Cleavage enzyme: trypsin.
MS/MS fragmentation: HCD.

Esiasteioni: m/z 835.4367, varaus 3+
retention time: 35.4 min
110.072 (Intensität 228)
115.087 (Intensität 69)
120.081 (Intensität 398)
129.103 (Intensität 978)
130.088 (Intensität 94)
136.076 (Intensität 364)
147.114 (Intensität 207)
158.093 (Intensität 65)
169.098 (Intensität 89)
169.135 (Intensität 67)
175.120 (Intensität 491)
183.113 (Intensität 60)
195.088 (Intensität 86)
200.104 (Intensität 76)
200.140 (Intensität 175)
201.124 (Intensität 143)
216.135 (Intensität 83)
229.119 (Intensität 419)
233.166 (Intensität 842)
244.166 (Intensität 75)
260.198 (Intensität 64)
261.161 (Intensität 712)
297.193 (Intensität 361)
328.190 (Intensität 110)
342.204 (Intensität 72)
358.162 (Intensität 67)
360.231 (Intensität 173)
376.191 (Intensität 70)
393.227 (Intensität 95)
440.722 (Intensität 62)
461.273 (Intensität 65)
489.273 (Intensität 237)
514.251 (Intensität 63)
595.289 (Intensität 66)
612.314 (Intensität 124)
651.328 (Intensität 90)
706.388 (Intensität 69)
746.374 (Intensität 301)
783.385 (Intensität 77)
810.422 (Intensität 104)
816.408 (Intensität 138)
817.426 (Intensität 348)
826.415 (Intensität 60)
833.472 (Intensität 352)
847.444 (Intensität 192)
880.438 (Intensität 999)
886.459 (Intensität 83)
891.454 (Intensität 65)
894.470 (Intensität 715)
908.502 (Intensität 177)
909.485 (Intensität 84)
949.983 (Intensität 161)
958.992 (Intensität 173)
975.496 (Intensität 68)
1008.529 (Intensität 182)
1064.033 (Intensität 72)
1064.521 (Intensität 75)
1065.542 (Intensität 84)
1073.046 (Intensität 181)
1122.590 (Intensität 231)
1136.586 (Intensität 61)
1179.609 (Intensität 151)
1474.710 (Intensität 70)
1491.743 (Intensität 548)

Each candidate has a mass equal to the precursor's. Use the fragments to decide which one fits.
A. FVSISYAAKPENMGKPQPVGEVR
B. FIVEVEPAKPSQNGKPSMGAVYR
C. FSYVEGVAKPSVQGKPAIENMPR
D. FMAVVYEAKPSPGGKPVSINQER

Candidate B. How many b and y ions match? 1 for A, 16 for B, 1 for C and 4 for D.

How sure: near certain, 99%
Marked peaks: imm. F = 120.08 | imm. Y = 136.08 | y1-NH3+ = 158.09 | int(PA) = 169.10 | y1+ = 175.12 | int(AK) = 200.14 | int(VE-CO) = 201.12 | int(VE) = 229.12 | a2+ = 233.17 | b2+ = 261.16 | int(PAK) = 297.19 | int(VEV) = 328.19 | int(IVE) = 342.20 | int(EVE) = 358.16 | b3+ = 360.23 | y8++ = 440.72 | b4+ = 489.27 | int(PSQNGK) = 612.31 | y14++ = 746.37 | y7+ = 783.39 | y15++ = 810.42 | y8+ = 880.44 | y17++ = 894.47 | y18-H2O++ = 949.98 | y18++ = 958.99 | y9+ = 1008.53 | y20-H2O++ = 1064.03 | y20++ = 1073.05 | y21++ = 1122.59 | y11+ = 1179.61 | y14-NH3+ = 1474.71 | y14+ = 1491.74